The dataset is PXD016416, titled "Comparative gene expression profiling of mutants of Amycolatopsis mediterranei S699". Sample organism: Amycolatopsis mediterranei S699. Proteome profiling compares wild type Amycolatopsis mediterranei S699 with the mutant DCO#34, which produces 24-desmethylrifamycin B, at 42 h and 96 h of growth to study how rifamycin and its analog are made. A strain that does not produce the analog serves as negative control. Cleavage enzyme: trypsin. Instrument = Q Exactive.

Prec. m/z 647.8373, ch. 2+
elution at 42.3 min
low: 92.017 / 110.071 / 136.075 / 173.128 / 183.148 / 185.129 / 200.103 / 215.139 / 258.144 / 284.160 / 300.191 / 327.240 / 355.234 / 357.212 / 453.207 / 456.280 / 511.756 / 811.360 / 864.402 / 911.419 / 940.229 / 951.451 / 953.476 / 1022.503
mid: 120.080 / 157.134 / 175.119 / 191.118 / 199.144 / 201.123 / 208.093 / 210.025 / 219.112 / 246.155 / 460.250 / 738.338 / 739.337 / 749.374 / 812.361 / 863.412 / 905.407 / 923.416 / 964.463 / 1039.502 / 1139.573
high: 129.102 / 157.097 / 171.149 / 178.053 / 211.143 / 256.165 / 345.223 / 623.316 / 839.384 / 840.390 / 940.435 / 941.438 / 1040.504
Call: GVVVTTDYDVAR
Certainty: 0.99
Mods: none
Molecular formula: C56H91N15O20
Error: +2.8 ppm
Bond coverage: 10 of 11
Source protein: Phosphoribosylamine--glycine ligase (purD, A0A9R0P7T9)
Protein's organism: Amycolatopsis mediterranei
Observed mass: 1293.660 Da
Assigned peaks: 256.165 b3, 940.435 y8, 157.097 b2, 129.102 a2, 171.149 int VV-CO, 345.223 y3, 623.316 y5, 839.384 y7, 1039.502 y9, 175.119 y1, 199.144 int VV, 738.338 y6, 201.123 int VT, 923.416 y8-NH3, 246.155 y2, 460.250 y4, 173.128 int VT-CO, 355.234 b4, 300.191 int VVT, 136.075 immonium Y, 456.280 b5, 327.240 a4